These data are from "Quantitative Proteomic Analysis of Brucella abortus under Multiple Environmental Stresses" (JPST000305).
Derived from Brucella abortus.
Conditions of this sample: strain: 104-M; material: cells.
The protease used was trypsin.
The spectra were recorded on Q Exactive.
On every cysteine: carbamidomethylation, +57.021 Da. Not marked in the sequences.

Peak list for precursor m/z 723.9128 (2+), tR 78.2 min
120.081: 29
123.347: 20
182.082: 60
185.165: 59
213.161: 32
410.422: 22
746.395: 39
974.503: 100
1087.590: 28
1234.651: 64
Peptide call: LVFLDIWLQGSR
Match probability: 90%
Alternatives: none found
PTMs: none
Formula: C69H107N17O17
Precursor error: +5.5 ppm
Cleavages seen: 4 of 11
From protein: NtrX, nitrogen regulation protein NtrX (ntrX, Q57D23)
Residues: 49-60
Organism: Brucella abortus
Observed mass: 1445.811 Da
Residues whose order the peaks leave open: L1-V2, D5-I6, W7-R12
Peak assignments: 120.081 [imm F] | 185.165 [a(2)] | 213.161 [b(2)] | 746.395 [y(6)] | 974.503 [y(8)] | 1087.590 [y(9)] | 1234.651 [y(10)]